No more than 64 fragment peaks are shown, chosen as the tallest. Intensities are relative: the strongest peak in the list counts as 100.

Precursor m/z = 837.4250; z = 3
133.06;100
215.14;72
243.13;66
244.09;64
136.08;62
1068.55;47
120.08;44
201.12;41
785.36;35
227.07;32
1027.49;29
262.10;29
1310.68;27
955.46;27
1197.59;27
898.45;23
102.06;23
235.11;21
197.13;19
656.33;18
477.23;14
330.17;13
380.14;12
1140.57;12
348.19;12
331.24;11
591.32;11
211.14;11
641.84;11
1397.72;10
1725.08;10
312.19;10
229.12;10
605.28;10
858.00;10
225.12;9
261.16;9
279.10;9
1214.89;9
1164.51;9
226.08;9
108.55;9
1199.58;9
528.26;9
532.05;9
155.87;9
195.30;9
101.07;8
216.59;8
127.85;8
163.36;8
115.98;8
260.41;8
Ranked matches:
- EIPLTSEQELGLLTDYVSFLEN (probable, 90%)
Modified residues: none; Elemental formula: C113H176N24O40; Calculated mass: 2509.2476 Da; Bond coverage: 8 of 21; From protein: COP9 signalosome complex subunit 8-like (LOC116306147, A0A6P8IY16); Protein positions: 164-185; Order not shown by the fragments: E1-I2, P3-Q8, L13-L20
Annotated peaks:
* 133.06 = y1
* 262.10 = y2
* 243.13 = b2
* 898.45 = b8
* 1027.49 = b9
* 1140.57 = b10
* 1197.59 = b11
* 1310.68 = b12
* 244.09 = y2-H2O
* 225.12 = b2-H2O
* 102.06 = a1
* 215.14 = a2
* 312.19 = a3
* 211.14 = IP internal
* 235.11 = SF internal
* 261.16 = FL internal
* 279.10 = DY internal
* 330.17 = LTD internal
* 348.19 = SFL internal
* 380.14 = TDY internal
* 477.23 = SFLE internal
* 528.26 = PLTSE internal
* 656.33 = PLTSEQ internal
* 101.07 = imm. Q
* 120.08 = imm. F
* 136.08 = imm. Y

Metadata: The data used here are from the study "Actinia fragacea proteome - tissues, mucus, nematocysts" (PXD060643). The analysed material came from Actinia fragacea. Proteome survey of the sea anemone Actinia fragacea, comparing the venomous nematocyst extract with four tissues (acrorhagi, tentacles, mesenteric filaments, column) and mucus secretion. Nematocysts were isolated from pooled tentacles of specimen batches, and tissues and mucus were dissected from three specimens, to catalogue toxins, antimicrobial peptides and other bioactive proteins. Conditions of this sample: material: nematocysts; extract: SDT buffer protein extract, trypsin digest. Digestion: trypsin. Recorded on Q Exactive HF.